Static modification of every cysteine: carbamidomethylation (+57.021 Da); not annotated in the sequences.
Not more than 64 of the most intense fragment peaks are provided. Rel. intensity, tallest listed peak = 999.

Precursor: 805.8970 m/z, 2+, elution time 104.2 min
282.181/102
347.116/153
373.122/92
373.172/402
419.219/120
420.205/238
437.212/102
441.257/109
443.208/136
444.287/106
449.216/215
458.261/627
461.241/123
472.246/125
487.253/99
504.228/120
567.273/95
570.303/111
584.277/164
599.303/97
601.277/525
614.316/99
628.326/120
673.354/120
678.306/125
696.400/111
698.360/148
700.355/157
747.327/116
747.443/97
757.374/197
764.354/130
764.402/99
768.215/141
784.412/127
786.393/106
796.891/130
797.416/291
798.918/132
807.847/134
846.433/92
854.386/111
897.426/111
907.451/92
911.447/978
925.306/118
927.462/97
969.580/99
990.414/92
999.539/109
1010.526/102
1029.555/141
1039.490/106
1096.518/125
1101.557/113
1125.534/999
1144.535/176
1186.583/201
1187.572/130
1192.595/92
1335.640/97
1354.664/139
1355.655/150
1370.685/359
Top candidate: TGVDIDVGSALYASDK
Probability correct: 90%
PTMs: none
Calculated mass: 1609.7835 Da
Precursor error: -2.5 ppm
Bonds covered: 6 of 15
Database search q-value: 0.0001
Precursor neutral mass: 1609.779 Da
Identified fragments: 373.172 = b4, 420.205 = y4, 601.277 = b6, 700.355 = b7, 757.374 = b8, 796.891 = p-H2O 2+, 897.426 = b10-H2O, 911.447 = y9, 1010.526 = y10, 1125.534 = y11, 1335.640 = y13-H2O

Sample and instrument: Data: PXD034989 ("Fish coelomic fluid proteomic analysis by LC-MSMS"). Protease for the digest: trypsin. The peptides were measured on timsTOF Pro.